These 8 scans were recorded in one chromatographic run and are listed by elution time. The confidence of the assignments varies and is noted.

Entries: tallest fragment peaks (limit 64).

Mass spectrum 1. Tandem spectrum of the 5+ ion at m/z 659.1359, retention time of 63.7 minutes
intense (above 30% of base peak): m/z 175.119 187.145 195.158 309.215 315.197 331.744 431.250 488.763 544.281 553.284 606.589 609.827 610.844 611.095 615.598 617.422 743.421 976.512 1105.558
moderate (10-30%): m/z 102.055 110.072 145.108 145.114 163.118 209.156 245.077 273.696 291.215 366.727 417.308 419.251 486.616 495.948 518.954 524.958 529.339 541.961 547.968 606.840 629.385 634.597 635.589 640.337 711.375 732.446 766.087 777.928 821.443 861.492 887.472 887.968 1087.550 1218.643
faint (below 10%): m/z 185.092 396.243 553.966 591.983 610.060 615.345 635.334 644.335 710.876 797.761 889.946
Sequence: [iTRAQ4plex]-K[iTRAQ4plex]PDGVK[iTRAQ4plex]ES[Phospho]TESSNTTIEDEDVK[iTRAQ4plex]AR
Confidence: low
Other possibilities: [iTRAQ4plex]-K[iTRAQ4plex]PDGVK[iTRAQ4plex]EST[Phospho]ESSNTTIEDEDVK[iTRAQ4plex]AR - very low; [iTRAQ4plex]-K[iTRAQ4plex]PDGVK[iTRAQ4plex]ESTES[Phospho]SNTTIEDEDVK[iTRAQ4plex]AR - very low; [iTRAQ4plex]-K[iTRAQ4plex]PDGVK[iTRAQ4plex]ESTESS[Phospho]NTTIEDEDVK[iTRAQ4plex]AR - very low
The peaks do not settle the modification site.
Peak assignments for the first candidate:
102.06  imm E
145.11  cleaved tag
175.12  y1
209.16  b1(2+)
245.08  internal ED
309.22  y4(2+)
315.20  b3(2+)
366.73  y5(2+)
396.24  b7(3+)
417.31  b1
431.25  y6(2+)
488.76  y7(2+)
529.34  b6(2+)
544.28  y8-H2O(2+)
553.28  y8(2+)
609.83  y9(2+)
617.42  y4
629.39  b3
710.88  y11(2+)
732.45  y5
743.42  b10-H3PO4(2+)
861.49  y6
887.47  b13-H3PO4(2+)
887.97  b13-H3PO4(2+) 13C
976.51  y7
1087.55  y8-H2O
1105.56  y8
1218.64  y9

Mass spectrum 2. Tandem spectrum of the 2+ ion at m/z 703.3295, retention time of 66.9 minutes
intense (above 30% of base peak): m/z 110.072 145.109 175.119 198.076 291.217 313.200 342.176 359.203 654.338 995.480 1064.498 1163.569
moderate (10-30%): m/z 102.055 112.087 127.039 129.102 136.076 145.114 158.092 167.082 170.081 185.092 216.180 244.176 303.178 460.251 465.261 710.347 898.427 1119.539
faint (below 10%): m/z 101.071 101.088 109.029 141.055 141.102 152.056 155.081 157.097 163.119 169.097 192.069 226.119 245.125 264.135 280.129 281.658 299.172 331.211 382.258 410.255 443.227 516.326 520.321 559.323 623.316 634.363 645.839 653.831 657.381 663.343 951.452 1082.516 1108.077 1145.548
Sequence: [iTRAQ4plex]-VS[Phospho]PSTSYTPSR
Confidence: high
Calculated monoisotopic mass: 1404.6408 Da
Error: +2.6 ppm
Explained intensity: 56%
Peak assignments:
112.09  imm R-NH3
136.08  imm Y
145.11  cleaved tag
157.10  internal PS-CO
158.09  y1-NH3
167.08  internal PS-H2O
175.12  y1
185.09  internal PS
216.18  a1
244.18  b1
245.13  y2-NH3
313.20  b2-H3PO4
342.18  y3-NH3
359.20  y3
410.26  b3-H3PO4
443.23  y4-NH3
460.25  y4
623.32  y5
654.34  parent-H3PO4(2+)
710.35  y6
898.43  y8
995.48  y9
1064.50  y10-H3PO4

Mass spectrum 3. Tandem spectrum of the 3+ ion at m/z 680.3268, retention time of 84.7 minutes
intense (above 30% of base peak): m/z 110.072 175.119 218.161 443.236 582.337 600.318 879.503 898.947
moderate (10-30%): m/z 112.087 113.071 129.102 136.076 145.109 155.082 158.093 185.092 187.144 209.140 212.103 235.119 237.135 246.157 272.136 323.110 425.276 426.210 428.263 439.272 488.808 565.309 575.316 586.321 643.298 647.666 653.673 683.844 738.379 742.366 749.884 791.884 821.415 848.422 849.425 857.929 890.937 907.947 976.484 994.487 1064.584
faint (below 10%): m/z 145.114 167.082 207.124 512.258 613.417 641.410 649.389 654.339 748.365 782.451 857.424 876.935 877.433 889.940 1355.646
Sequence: [iTRAQ4plex]-TLSEYARPHVMS[Phospho]PGNR
Confidence: high
Calculated monoisotopic mass: 2037.9577 Da
Error: +0.4 ppm
Explained intensity: 57%
Peak assignments:
110.07  imm H
112.09  imm R-NH3
136.08  imm Y
145.11  cleaved tag
155.08  internal PG
158.09  y1-NH3
175.12  y1
207.12  internal PH-CO
209.14  internal HV-CO
218.16  a1
235.12  internal PH
237.14  internal HV
246.16  b1
272.14  y2-NH3
426.21  y4-NH3
428.26  b3-H2O
443.24  y4
512.26  y5-H3PO4
575.32  b4
600.32  b9(2+)
643.30  y6-H3PO4
647.67  parent-H3PO4(3+)
683.84  y12-H3PO4(2+)
738.38  b5
742.37  y7-H3PO4
748.37  y13-H3PO4(2+)
749.88  b12-H3PO4(2+)
791.88  y14-H3PO4(2+)
848.42  y15-H3PO4(2+)
976.48  y9-H3PO4

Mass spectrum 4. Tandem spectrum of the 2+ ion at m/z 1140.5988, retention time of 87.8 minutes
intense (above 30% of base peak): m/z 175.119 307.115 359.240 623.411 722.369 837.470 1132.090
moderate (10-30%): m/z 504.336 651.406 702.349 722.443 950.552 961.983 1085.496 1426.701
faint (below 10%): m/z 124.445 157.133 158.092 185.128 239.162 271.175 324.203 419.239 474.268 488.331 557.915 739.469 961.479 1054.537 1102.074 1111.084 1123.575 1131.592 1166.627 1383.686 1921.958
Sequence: [iTRAQ4plex]-SK[iTRAQ4plex]FADLSEAANRNNDALR
Confidence: high
Calculated monoisotopic mass: 2279.1862 Da
Error: -1.4 ppm
Explained intensity: 76%
Peak assignments:
157.13  internal AL-CO
158.09  y1-NH3
175.12  y1
185.13  internal AL
271.18  y2-NH3
359.24  y3
474.27  y4
504.34  b2
623.41  a3
651.41  b3
702.35  y6
722.37  y13(2+)
722.44  b4
837.47  b5
950.55  b6
961.48  b15(2+)
1131.59  parent-H2O(2+)
1132.09  parent-NH3(2+)
1166.63  b8
1426.70  y13-NH3
1921.96  b15

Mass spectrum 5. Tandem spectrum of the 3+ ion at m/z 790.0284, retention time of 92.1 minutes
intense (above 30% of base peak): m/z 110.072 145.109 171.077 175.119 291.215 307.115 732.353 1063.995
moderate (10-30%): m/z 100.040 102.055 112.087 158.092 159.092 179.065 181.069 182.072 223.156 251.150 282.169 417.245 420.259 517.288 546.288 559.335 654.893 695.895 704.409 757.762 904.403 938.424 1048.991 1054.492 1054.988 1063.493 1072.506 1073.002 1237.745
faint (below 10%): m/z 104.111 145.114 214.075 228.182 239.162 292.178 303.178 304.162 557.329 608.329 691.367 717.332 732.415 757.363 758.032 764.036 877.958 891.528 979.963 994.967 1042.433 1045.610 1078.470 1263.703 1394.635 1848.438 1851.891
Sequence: [iTRAQ4plex]-HLSGS[Phospho]LWERSSGDGEELER
Confidence: low
Other possibilities: [iTRAQ4plex]-HLS[Phospho]GSLWERSSGDGEELER - low
The peaks do not settle the modification site.
Peak assignments for the first candidate:
102.06  imm E
110.07  imm H
112.09  imm R-NH3
145.11  cleaved tag
158.09  y1-NH3
159.09  imm W
175.12  y1
282.17  b1
304.16  y2
417.25  y3
546.29  y4
608.33  b5-H3PO4
732.35  y6
757.36  parent-H3PO4(3+)
904.40  y8
938.42  y17-H3PO4(2+)
994.97  y18-H3PO4(2+)
1078.47  y10

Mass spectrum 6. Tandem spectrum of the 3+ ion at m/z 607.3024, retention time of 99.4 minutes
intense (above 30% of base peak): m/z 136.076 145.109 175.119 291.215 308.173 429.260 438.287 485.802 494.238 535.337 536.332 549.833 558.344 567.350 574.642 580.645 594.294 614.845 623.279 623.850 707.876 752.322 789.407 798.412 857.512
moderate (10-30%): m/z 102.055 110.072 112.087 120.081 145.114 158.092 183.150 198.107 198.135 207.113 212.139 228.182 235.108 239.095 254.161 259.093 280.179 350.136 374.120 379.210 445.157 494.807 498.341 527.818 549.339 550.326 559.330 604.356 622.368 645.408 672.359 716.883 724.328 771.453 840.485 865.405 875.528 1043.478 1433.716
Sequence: [iTRAQ4plex]-YADEEIPRS[Phospho]PFK[iTRAQ4plex]
Confidence: high
Calculated monoisotopic mass: 1818.8797 Da
Error: +3.1 ppm
Explained intensity: 53%
Peak assignments:
102.06  imm E
112.09  imm R-NH3
120.08  imm F
136.08  imm Y
145.11  cleaved tag
254.16  internal PR
259.09  internal EE
280.18  a1
291.22  y1
308.17  b1
374.12  internal DEE
379.21  b2
429.26  y6-H3PO4(2+)
438.29  y2
445.16  internal ADEE
485.80  y7-H3PO4(2+)
494.24  b3
535.34  y3
550.33  y8-H3PO4(2+)
574.64  parent-H3PO4(3+)
594.29  b9-H3PO4(2+)
604.36  y4-H3PO4
614.85  y9-H3PO4(2+)
623.28  b4
672.36  y10-H3PO4(2+)
707.88  y11-H3PO4(2+)
724.33  a5
752.32  b5
857.51  y6-H3PO4
865.41  b6

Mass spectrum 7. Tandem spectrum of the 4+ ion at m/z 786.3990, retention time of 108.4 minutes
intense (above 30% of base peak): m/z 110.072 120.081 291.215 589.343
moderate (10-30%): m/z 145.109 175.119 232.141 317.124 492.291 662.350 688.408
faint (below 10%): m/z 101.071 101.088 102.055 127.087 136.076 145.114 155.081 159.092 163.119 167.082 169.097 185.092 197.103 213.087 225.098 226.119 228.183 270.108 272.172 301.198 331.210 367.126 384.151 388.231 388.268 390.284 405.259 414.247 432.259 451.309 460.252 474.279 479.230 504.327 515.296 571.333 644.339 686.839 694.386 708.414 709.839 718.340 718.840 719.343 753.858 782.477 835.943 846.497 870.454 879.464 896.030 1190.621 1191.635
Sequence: [iTRAQ4plex]-SVTTEPSSLK[iTRAQ4plex]S[Phospho]PDASIFDSHVPSNK[iTRAQ4plex]
Confidence: low
Other possibilities: [iTRAQ4plex]-SVTTEPS[Phospho]SLK[iTRAQ4plex]SPDASIFDSHVPSNK[iTRAQ4plex] - very low; [iTRAQ4plex]-SVTTEPSS[Phospho]LK[iTRAQ4plex]SPDASIFDSHVPSNK[iTRAQ4plex] - very low
The peaks do not settle the modification site.
Peak assignments for the first candidate:
102.06  imm E
110.07  imm H
120.08  imm F
145.11  cleaved tag
167.08  internal PS-H2O
185.09  internal PS
197.10  internal SH-CO
213.09  internal PD
225.10  internal SH
232.14  b1
291.22  y1
331.21  b2
388.23  y2-NH3
405.26  y2
414.25  b3-H2O
432.26  b3
474.28  y3-H2O
492.29  y3
515.30  b4-H2O
571.33  y4-H2O
589.34  y4
644.34  y10(2+)
662.35  b5
688.41  y5
694.39  b11-H3PO4(2+)
835.94  b14-H3PO4(2+)
879.46  b15-H3PO4(2+)

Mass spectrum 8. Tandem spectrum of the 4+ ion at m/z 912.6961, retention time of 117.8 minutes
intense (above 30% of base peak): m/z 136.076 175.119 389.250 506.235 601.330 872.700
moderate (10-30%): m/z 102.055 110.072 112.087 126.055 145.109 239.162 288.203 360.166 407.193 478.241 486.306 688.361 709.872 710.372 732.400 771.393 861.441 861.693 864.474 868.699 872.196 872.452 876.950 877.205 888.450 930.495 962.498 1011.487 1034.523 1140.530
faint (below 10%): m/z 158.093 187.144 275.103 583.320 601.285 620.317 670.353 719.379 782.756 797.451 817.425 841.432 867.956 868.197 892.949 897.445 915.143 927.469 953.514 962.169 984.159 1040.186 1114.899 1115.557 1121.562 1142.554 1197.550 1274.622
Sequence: [Acetyl]-SYGRPPPDVEGM[Oxidation]TSLK[iTRAQ4plex]VDNLTYRTS[Phospho]PDTLR
Confidence: low
Other possibilities: [Acetyl]-SYGRPPPDVEGM[Oxidation]TSLK[iTRAQ4plex]VDNLTYRT[Phospho]SPDTLR - very low; [Acetyl]-SYGRPPPDVEGM[Oxidation]TSLK[iTRAQ4plex]VDNLT[Phospho]YRTSPDTLR - very low
The peaks do not settle the modification site.
Peak assignments for the first candidate:
102.06  a1
112.09  imm R-NH3
136.08  imm Y
145.11  cleaved tag
158.09  y1-NH3
175.12  y1
275.10  b2-H2O
288.20  y2
389.25  y3
407.19  internal PPPD
478.24  a4
506.24  b4
583.32  y5-H2O
601.33  y5
670.35  y6-H3PO4
709.87  y12-H3PO4(2+)
710.37  y12-H3PO4(2+) 13C
771.39  y7-H3PO4
1011.49  b9
1140.53  b10
1197.55  b11

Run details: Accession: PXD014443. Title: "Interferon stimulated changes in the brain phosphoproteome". Sample source (organism): Mus musculus. Sample details: material: primary astrocytes; extract: singly phosphorylated peptides; fraction: 2. Proteolysis: trypsin. Acquisition was done on Q Exactive.